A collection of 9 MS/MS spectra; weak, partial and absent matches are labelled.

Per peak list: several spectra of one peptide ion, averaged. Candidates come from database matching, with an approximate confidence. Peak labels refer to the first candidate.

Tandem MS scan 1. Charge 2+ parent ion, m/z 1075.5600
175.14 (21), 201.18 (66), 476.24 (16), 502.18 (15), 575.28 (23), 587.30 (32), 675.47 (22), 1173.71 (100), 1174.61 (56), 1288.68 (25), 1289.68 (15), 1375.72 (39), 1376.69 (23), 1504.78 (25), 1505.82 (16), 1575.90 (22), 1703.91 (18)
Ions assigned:
m/z 201.18: b2
m/z 476.24: a5
m/z 575.28: b6
m/z 587.30: y7
m/z 1173.71: y13
m/z 1174.61: y13 isotope
m/z 1288.68: y14
m/z 1289.68: y14 isotope
m/z 1375.72: y15
m/z 1376.69: y15 isotope
m/z 1504.78: y16
m/z 1505.82: y16 isotope
m/z 1575.90: y17
m/z 1703.91: y19
Candidate sequences:
- SLFVGAAESDPFAAISGAVAAAK - 0.90
Calculated mass: 2149.1055 Da
Intensity explained: 89%
Order not fixed by the main ion series: S1-L2, F3-V4, G5-A6, P11-S16, G17-K23

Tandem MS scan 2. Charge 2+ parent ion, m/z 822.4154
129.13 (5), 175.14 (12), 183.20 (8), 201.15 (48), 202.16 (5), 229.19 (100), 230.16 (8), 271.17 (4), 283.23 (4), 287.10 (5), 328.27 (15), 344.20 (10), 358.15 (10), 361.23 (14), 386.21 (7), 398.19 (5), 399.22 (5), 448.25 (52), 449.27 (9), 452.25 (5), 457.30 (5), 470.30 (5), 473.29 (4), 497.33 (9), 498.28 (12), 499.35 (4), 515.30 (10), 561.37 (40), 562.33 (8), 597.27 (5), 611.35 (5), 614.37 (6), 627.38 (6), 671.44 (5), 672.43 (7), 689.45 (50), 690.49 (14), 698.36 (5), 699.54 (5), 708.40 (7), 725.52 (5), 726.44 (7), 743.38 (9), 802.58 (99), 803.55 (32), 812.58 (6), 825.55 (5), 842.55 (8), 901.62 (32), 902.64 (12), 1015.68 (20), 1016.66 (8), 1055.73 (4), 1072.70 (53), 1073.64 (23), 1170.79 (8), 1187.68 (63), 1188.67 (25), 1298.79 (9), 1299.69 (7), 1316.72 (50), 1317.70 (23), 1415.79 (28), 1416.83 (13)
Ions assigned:
m/z 175.14: y1
m/z 201.15: a2
m/z 229.19: b2
m/z 328.27: b3
m/z 344.20: y3-NH3
m/z 361.23: y3
m/z 448.25: y4
m/z 449.27: y4 isotope
m/z 457.30: b4
m/z 561.37: y5
m/z 562.33: y5 isotope
m/z 611.35: b6-H2O
m/z 671.44: y6-H2O
m/z 672.43: y6-NH3
m/z 689.45: y6
m/z 690.49: y6 isotope
m/z 699.54: y13-H2O(2+)
m/z 708.40: y13(2+)
m/z 725.52: b7-H2O
m/z 726.44: b7-NH3
m/z 743.38: b7
m/z 802.58: y7
m/z 803.55: y7 isotope
m/z 825.55: b8-NH3
m/z 842.55: b8
m/z 901.62: y8
m/z 902.64: y8 isotope
m/z 1015.68: y9
m/z 1016.66: y9 isotope
m/z 1072.70: y10
m/z 1073.64: y10 isotope
m/z 1187.68: y11
m/z 1188.67: y11 isotope
m/z 1298.79: y12-H2O
m/z 1316.72: y12
m/z 1317.70: y12 isotope
m/z 1415.79: y13
m/z 1416.83: y13 isotope
Candidate sequences:
- VEVEDGNVLQISGER - 0.99
Calculated mass: 1642.8162 Da
Intensity explained: 85%
Order not fixed by the main ion series: V1-E2, G13-E14

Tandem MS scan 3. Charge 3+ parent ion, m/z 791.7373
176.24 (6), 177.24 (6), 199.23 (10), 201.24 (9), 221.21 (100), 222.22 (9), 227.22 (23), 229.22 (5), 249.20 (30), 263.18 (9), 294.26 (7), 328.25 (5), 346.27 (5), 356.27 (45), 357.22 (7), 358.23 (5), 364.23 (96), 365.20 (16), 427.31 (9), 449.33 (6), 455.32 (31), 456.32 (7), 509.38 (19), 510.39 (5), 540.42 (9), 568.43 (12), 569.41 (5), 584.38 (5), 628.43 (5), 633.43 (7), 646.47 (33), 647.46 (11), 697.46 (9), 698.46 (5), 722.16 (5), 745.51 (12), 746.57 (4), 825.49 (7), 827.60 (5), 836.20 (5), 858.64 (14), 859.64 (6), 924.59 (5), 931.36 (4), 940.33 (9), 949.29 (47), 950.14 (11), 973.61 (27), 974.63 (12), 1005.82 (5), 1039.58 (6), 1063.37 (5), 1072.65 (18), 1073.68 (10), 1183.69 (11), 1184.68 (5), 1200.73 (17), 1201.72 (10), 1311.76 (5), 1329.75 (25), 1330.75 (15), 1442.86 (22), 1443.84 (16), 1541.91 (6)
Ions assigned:
m/z 221.21: a2
m/z 249.20: b2
m/z 294.26: y2
m/z 346.27: b3-H2O
m/z 364.23: b3
m/z 365.20: b3 isotope
m/z 449.33: a4
m/z 509.38: y4
m/z 510.39: y4 isotope
m/z 628.43: y5-H2O
m/z 633.43: y16(3+)
m/z 646.47: y5
m/z 647.46: y5 isotope
m/z 722.16: y12(2+)
m/z 745.51: y6
m/z 746.57: y6 isotope
m/z 836.20: y14(2+)
m/z 858.64: y7
m/z 859.64: y7 isotope
m/z 949.29: y16(2+)
m/z 973.61: y8
m/z 974.63: y8 isotope
m/z 1005.82: y17(2+)
m/z 1063.37: y18(2+)
m/z 1072.65: y9
m/z 1073.68: y9 isotope
m/z 1183.69: y10-NH3
m/z 1184.68: y10-NH3 isotope
m/z 1200.73: y10
m/z 1201.72: y10 isotope
m/z 1311.76: y11-H2O
m/z 1329.75: y11
m/z 1330.75: y11 isotope
m/z 1442.86: y12
m/z 1443.84: y12 isotope
m/z 1541.91: y13
Candidate sequences:
- TFDLPEEVLEQVDLVHSQFK - 0.99
Calculated mass: 2372.1900 Da
Intensity explained: 70%
Order not fixed by the main ion series: T1-F2, P5-E6, S17-Q18, F19-K20

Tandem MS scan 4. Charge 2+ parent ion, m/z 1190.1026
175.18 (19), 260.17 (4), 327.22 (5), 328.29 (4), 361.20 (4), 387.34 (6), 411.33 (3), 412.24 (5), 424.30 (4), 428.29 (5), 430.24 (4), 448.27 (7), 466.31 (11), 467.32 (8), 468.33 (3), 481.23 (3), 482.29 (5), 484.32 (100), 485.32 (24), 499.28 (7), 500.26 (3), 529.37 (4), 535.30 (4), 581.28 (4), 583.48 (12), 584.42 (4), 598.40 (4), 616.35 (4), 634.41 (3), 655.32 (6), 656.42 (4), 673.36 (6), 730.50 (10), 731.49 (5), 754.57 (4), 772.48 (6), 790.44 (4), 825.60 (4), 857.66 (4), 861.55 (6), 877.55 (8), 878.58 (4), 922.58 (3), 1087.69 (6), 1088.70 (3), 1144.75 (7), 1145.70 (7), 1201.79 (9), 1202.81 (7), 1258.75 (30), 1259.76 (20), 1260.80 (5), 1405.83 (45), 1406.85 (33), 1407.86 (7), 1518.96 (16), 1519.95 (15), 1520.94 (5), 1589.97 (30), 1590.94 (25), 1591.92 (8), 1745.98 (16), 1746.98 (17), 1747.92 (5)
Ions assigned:
m/z 175.18: y1
m/z 387.34: y3
m/z 430.24: b5-H2O
m/z 448.27: b5
m/z 466.31: y4-H2O
m/z 484.32: y4
m/z 485.32: y4 isotope
m/z 535.30: b6
m/z 583.48: y5
m/z 584.42: y5 isotope
m/z 616.35: b7-H2O
m/z 634.41: b7
m/z 673.36: b8-H2O
m/z 730.50: y6
m/z 731.49: y6 isotope
m/z 772.48: b9-H2O
m/z 790.44: b9
m/z 861.55: b10
m/z 877.55: y7
m/z 878.58: y7 isotope
m/z 1087.69: y9
m/z 1088.70: y9 isotope
m/z 1144.75: y10
m/z 1145.70: y10 isotope
m/z 1201.79: y11
m/z 1202.81: y11 isotope
m/z 1258.75: y12
m/z 1259.76: y12 isotope
m/z 1405.83: y13
m/z 1406.85: y13 isotope
m/z 1518.96: y14
m/z 1519.95: y14 isotope
m/z 1589.97: y15
m/z 1590.94: y15 isotope
m/z 1745.98: y17
m/z 1746.98: y17 isotope
Candidate sequences:
- STSGDSVGVAIFGGGPLFFVPPDR - 0.99
Calculated mass: 2378.1907 Da
Intensity explained: 81%
Order not fixed by the main ion series: S1-D5, G8-V9, P16-L17, P22-D23

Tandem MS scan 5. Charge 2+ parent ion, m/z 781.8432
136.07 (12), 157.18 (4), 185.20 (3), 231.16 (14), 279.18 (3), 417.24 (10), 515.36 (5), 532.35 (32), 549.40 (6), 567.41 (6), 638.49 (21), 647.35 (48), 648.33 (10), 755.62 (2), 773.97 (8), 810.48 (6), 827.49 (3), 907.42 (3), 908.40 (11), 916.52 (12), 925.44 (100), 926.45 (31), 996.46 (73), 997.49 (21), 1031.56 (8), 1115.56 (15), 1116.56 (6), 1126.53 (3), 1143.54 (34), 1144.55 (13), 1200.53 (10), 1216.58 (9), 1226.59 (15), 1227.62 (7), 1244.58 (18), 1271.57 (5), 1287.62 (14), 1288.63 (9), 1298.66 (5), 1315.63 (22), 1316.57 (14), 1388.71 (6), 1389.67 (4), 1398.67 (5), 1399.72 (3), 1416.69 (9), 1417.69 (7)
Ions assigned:
m/z 136.07: immonium Y
m/z 231.16: y2-NH3
m/z 417.24: b3
m/z 515.36: b4-NH3
m/z 532.35: b4
m/z 549.40: y5-H2O
m/z 567.41: y5
m/z 638.49: y6
m/z 647.35: b5
m/z 648.33: b5 isotope
m/z 810.48: b6
m/z 907.42: b7-H2O
m/z 908.40: b7-NH3
m/z 916.52: y8
m/z 925.44: b7
m/z 926.45: b7 isotope
m/z 996.46: b8
m/z 997.49: b8 isotope
m/z 1031.56: y9
m/z 1115.56: a9
m/z 1126.53: b9-NH3
m/z 1143.54: b9
m/z 1144.55: b9 isotope
m/z 1216.58: a10
m/z 1226.59: b10-H2O
m/z 1244.58: b10
m/z 1287.62: a11
m/z 1298.66: b11-NH3
m/z 1315.63: b11
m/z 1316.57: b11 isotope
m/z 1398.67: b12-H2O
m/z 1416.69: b12
m/z 1417.69: b12 isotope
Candidate sequences:
- RMEDDYDAFTATK - 0.99
Calculated mass: 1561.6719 Da
Intensity explained: 89%
Order not fixed by the main ion series: R1-E3

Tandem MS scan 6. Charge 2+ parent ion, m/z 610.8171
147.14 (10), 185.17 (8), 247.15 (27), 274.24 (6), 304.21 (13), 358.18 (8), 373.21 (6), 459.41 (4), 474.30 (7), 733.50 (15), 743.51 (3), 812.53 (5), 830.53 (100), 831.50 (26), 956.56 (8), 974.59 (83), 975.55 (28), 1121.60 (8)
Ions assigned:
m/z 247.15: b2
m/z 304.21: b3
m/z 358.18: y7-H2O(2+)
m/z 373.21: b4-H2O
m/z 459.41: y9(2+)
m/z 474.30: y4
m/z 733.50: y7
m/z 812.53: y8-H2O
m/z 830.53: y8
m/z 831.50: y8 isotope
m/z 956.56: y10-H2O
m/z 974.59: y10
m/z 975.55: b10
m/z 1121.60: y11
Candidate sequences:
- VFGSPTSAEVAR - 0.99
Calculated mass: 1219.6197 Da
Intensity explained: 92%
Order not fixed by the main ion series: T6-A8, E9-V10, A11-R12

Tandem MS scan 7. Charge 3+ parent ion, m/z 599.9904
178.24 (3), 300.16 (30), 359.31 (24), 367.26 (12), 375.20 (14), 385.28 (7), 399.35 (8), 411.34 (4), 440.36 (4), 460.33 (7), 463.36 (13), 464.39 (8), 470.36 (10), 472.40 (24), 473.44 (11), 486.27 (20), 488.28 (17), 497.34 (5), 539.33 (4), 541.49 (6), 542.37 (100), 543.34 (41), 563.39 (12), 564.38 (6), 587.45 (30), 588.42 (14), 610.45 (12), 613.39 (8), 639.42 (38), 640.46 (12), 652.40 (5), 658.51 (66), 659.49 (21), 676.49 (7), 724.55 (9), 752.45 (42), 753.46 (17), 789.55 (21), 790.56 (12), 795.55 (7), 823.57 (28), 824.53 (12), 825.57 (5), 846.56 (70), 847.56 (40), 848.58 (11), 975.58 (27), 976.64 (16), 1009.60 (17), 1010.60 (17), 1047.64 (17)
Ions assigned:
m/z 359.31: y3
m/z 367.26: a4
m/z 472.40: y4
m/z 488.28: y9(2+)
m/z 542.37: b5
m/z 543.34: b5 isotope
m/z 587.45: y5
m/z 588.42: y5 isotope
m/z 639.42: b6
m/z 658.51: y6
m/z 659.49: y6 isotope
m/z 752.45: b7
m/z 753.46: b7 isotope
m/z 789.55: y7
m/z 790.56: y7 isotope
m/z 795.55: a8
m/z 823.57: b8
m/z 824.53: b8 isotope
m/z 846.56: y8
m/z 847.56: y8 isotope
m/z 975.58: y9
m/z 976.64: y9 isotope
m/z 1009.60: b10
Candidate sequences:
- SGHLFPIAEGMADIIVK - 0.99
Calculated mass: 1796.9495 Da
Intensity explained: 72%
Order not fixed by the main ion series: S1-F5, I15-K17

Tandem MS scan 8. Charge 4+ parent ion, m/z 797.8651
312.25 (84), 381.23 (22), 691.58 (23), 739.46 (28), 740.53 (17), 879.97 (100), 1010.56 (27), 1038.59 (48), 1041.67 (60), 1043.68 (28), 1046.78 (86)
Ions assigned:
m/z 879.97: y22(3+)
m/z 1010.56: y8
m/z 1046.78: y17(2+)
Candidate sequences:
- SMVFSPVDPHVLFTAC[+57.0215]DDC[+57.0215]HVHIYDAR - 0.60

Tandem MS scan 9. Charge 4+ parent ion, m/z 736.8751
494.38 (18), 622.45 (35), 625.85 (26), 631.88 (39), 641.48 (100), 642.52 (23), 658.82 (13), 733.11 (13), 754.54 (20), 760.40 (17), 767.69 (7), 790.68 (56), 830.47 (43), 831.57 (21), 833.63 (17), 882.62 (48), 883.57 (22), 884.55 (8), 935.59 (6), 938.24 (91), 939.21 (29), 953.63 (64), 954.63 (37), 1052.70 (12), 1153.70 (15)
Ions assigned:
m/z 622.45: y6-H2O
m/z 631.88: b16(3+)
m/z 767.69: y21(3+)
m/z 790.68: b13(2+)
m/z 830.47: b7
m/z 831.57: b7 isotope
m/z 882.62: y8
m/z 883.57: y8 isotope
m/z 935.59: y9-H2O
m/z 938.24: b16-H2O(2+)
m/z 953.63: y9
m/z 954.63: y9 isotope
m/z 1052.70: y10
m/z 1153.70: y11
Candidate sequences:
- RNDEEDAKEELYSLVTVAEIPPEGLK - 0.90
Calculated mass: 2943.4713 Da
Intensity explained: 64%
Order not fixed by the main ion series: R1-E5, D6-A7, K8-S13, L14-V15, E19-K26

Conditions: The origin of the sample is Zea mays. Fragmentation = HCD. MS2 resolution: low (0.5 m/z tolerance).